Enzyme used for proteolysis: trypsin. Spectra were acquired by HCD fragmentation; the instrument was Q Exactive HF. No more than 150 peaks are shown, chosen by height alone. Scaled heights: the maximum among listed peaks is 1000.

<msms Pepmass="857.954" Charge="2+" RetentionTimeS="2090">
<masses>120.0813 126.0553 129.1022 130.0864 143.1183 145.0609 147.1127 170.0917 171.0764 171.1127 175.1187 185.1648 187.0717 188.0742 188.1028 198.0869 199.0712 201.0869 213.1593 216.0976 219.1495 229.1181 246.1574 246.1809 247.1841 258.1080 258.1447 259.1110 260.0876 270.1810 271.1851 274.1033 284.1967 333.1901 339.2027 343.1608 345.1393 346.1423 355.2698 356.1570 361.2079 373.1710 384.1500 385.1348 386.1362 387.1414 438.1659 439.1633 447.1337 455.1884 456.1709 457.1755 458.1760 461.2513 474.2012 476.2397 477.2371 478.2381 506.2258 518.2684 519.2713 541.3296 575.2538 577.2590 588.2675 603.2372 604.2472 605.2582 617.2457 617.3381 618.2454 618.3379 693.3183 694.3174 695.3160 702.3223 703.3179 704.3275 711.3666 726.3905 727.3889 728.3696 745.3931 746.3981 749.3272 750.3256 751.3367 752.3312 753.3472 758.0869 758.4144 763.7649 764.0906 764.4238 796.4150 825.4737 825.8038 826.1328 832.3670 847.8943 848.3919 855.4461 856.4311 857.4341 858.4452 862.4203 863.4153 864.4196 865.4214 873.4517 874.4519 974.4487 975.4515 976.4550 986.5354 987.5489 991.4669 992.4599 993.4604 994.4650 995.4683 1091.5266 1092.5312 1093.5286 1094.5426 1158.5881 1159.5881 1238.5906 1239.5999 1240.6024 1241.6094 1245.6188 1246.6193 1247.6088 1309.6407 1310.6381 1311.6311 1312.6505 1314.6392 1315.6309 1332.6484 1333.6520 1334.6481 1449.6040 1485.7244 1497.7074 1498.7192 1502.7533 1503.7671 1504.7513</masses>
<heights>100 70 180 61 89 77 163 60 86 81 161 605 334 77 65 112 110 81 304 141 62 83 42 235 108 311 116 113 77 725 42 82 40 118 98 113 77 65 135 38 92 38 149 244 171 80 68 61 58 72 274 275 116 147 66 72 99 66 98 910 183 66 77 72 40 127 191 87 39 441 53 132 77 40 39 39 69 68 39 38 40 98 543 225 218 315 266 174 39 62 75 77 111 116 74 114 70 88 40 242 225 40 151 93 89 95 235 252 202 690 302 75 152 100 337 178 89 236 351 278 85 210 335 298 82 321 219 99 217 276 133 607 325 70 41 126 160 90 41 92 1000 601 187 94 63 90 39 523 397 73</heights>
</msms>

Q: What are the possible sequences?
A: VIGLSSD[Carbamidomethyl]LQQVGGASAR [strong]

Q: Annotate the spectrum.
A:
1332.6484,y13
518.2684,y6
270.1810,b3
873.4517,y9
1245.6188,y12
185.1648,a2
1333.6520,y13 13C
745.3931,y8
1502.7533,y15
617.3381,y7
1503.7671,y15 13C
986.5354,y10
1246.6193,y12 13C
1158.5881,y11
213.1593,b2
874.4519,y9 13C
746.3981,y8 13C
1159.5881,y11 13C
1334.6481,y13 13C2
519.2713,y6 13C
175.1187,y1
461.2513,y5
216.0976,int(GAS)
618.3379,y7 13C
333.1901,y3
258.1447,int(GLS)
198.0869,int(GAS-H2O)
728.3696,y8-NH3
1315.6309,y13-NH3
143.1183,int(IG-CO)
171.1127,int(IG)
260.0876,int(SD[Carbamidomethyl])
1485.7244,y15-NH3
271.1851,b3 13C
246.1574,y2
1314.6392,y13-H2O
855.4461,y9-H2O
727.3889,y8-H2O
284.1967,int(IGL)
711.3666,b7-H2O
373.1710,int(SD[Carbamidomethyl]L)

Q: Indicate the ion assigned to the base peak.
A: The ion at m/z 1332.6484 is y13, corresponding to the last 13 residues (SSDLQQVGGASAR), charge 1+.